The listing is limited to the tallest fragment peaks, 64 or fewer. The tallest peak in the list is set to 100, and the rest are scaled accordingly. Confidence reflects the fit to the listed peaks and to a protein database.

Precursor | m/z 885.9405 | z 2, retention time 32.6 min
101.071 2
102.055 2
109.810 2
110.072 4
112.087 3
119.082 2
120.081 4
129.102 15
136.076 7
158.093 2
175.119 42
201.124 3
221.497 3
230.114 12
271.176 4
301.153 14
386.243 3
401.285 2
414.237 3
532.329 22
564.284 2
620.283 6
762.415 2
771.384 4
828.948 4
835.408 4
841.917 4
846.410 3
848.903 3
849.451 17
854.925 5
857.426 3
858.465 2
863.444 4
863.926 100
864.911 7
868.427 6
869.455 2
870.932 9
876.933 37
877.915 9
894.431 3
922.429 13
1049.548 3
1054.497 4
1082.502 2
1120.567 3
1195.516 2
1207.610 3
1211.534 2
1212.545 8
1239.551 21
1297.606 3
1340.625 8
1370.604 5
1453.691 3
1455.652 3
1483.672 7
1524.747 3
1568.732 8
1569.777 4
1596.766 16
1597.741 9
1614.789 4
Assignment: unassigned

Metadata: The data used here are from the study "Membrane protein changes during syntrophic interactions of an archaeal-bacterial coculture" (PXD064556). Species in the dataset: Nitratidesulfovibrio vulgaris str. Hildenborough and Methanococcus maripaludis S2. The sample: treatment: monoculture; material: whole cells; medium: CCMA medium, anaerobic, 37 °C; time: stationary phase. The sample was digested using trypsin. Setup: Orbitrap Exploris 480, HCD.